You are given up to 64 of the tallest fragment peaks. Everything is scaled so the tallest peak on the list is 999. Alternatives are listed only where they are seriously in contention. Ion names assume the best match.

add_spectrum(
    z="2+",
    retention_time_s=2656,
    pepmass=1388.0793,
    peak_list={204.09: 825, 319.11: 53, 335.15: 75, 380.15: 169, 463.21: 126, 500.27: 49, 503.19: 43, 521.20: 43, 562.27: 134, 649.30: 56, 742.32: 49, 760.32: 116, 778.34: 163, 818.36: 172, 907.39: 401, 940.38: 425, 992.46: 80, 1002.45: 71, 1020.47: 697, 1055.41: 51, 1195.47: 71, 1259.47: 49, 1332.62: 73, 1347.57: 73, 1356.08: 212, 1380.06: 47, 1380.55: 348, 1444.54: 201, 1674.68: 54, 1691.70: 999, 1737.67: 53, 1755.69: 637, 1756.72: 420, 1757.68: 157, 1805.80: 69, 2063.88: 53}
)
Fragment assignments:
y(2) +C(+57.02)R: 335.15
y(3) +Q: 463.21
y(4) +V: 562.27
y(7) +C(+57.02)SM: 940.38
y(8) +D: 1055.41
y(10) +GM(+15.99): 1259.47
y(12) +NA: 1444.54
y(15) +PVD: 1755.69
b(5): 521.20
b(6) +K: 649.30
b(7) +E: 778.34
b(8) +E: 907.39
b(9) +I: 1020.47
y(10)-CH4SO: 1195.47
y(12)-CH4SO: 1380.55
y(15)-CH4SO: 1691.70
y(15)-H2O: 1737.67
b(5)-H2O: 503.19
b(7)-H2O: 760.32
b(9)-H2O: 1002.45
precursor-CH4SO++: 1356.08
int(TC(+57.02)G): 319.11
int(KEEI): 500.27
What it could be: {"TTC(+57.02)GTKEEIPVDNAGM(+15.99)DC(+57.02)SMVQC(+57.02)R": "99%"}
PTMs: carbamidomethylation on C3, oxidation on M16, carbamidomethylation on C18 and carbamidomethylation on C23 | Elemental formula: C107H179N33O43S5 | Calculated monoisotopic mass: 2774.1438 Da | Mass error: +0.1 ppm | Share of listed intensity explained: 69% | Bonds covered: 12 of 23 | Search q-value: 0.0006 | From protein: Alpha-2-macroglobulin (DPMN_107739, A0A9D4K7I7) | Location: 1602-1625 | Taxon: Dreissena polymorpha

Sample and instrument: Organism: Dreissena polymorpha. Cleaved with trypsin. The peptides were measured on Q Exactive HF.